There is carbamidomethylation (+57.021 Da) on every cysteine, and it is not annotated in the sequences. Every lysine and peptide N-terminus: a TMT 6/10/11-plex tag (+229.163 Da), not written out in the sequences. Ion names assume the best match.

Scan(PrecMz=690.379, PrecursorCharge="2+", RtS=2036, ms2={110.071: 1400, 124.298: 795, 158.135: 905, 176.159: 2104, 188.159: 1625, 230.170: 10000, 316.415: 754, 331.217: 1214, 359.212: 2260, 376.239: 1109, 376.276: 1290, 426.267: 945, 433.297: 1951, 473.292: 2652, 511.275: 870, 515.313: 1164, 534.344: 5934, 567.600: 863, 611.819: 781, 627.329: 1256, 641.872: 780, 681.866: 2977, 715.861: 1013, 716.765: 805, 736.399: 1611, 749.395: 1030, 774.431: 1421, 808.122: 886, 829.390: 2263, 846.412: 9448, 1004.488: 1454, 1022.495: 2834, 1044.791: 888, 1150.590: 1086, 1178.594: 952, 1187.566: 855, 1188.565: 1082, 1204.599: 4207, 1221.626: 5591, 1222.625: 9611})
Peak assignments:
ion	m/z
y1	376.276
y2	433.297
y3	534.344
y5	736.399
y7^2	511.275
b1	359.212
b2	515.313
b5	846.412
b7	1004.488
b3-NH3	627.329
b5-NH3	829.390
a1	331.217
prec-NH3^2	681.866
whole tag	230.170
Candidate: ERESDTGK
Confidence in the match: high
Modifications: only the fixed ones
Monoisotopic mass: 1378.7458 Da
Share of listed intensity explained: 48%
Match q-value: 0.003
Organism: Homo sapiens

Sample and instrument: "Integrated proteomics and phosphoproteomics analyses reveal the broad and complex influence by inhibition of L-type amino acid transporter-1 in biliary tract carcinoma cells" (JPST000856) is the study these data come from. The specimen is from Homo sapiens. Sample conditions: strain: KKU-100; material: biliary tract cancer cells; extract: whole proteome. The proteins had been digested by trypsin. Mass spectrometer: Q Exactive.